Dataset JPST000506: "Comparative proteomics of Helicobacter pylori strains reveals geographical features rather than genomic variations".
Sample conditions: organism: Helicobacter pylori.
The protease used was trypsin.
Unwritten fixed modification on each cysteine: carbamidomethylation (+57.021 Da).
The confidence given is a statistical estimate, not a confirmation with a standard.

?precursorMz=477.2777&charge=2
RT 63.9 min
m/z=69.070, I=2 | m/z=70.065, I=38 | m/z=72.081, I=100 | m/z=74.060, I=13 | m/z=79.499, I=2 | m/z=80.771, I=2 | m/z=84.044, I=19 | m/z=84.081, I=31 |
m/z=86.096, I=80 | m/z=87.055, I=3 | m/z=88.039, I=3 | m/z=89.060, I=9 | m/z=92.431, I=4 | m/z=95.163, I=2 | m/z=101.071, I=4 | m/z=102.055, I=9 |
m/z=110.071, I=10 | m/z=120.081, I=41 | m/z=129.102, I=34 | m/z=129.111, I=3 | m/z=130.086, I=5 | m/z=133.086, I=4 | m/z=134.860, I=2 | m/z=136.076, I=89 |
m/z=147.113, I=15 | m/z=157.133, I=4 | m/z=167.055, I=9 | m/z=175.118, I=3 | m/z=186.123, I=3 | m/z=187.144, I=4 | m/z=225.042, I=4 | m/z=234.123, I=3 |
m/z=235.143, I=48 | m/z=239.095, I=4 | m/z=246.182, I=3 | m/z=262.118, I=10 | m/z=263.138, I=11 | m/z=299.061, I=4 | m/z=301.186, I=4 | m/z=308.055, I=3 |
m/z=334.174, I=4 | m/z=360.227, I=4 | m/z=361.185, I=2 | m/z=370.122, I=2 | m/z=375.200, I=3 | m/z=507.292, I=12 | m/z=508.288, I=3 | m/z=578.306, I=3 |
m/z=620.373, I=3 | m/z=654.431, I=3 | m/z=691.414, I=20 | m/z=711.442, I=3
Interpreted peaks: y1 +K 147.113, y2 +V 246.182, y3 +N 360.227, y4 +F 507.292, y5 +I 620.373, y6 +A 691.414, b2 +VY 263.138, b3 +A 334.174, y1-H2O 129.102, y1-NH3 130.086, a2 235.143, internal-FN-CO 234.123, internal-FN 262.118, internal-FNV 361.185, internal-IFN 375.200, immonium V 72.081, immonium K-NH3 84.081, immonium L/I 86.096, immonium N 87.055, immonium F 120.081, immonium Y 136.076
Peptide: VYAIFNVK - 99%
Molecular formula: C47H72N10O11
Explained intensity: 74%
Bonds covered: 6 of 7
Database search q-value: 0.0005
Measured neutral mass: 952.541 Da
Stretches of unproven order: V1-Y2